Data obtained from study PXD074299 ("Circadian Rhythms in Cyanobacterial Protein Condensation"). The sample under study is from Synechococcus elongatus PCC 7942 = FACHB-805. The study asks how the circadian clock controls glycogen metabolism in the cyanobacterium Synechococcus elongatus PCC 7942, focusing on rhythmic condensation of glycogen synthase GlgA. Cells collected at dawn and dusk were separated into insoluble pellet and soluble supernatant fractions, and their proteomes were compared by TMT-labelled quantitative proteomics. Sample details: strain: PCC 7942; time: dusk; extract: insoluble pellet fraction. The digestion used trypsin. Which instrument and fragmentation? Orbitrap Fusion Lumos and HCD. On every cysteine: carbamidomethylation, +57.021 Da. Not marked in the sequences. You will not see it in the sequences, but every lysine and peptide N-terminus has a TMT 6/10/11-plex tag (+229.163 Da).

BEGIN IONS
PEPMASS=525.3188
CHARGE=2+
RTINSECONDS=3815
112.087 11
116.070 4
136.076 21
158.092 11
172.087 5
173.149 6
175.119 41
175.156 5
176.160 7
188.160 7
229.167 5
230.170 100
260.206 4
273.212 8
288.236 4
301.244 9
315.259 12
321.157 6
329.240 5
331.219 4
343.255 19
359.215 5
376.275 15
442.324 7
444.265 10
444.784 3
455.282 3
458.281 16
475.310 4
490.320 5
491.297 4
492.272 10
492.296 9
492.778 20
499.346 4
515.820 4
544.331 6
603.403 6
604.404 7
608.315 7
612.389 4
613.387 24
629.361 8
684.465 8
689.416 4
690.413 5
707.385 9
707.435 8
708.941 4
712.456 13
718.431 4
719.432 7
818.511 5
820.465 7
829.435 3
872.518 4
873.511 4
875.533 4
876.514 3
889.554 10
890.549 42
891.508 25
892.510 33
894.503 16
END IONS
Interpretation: LVGNVYR
ID confidence: 0.99
Intensity explained: 42%; Backbone bonds with an ion: 6 of 6; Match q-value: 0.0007; Neutral mass: 1048.623 Da; Residues the ladder does not order: none
Peak annotations:
y1 175.12
y5 608.32
y6 707.39
b1 343.26
b2 442.32
b3 499.35
b4 613.39
b5 712.46
y1-NH3 158.09
y2-NH3 321.16
a1 315.26
a5 684.47
imm(R-NH3) 112.09
imm(Y) 136.08
whole tag 230.17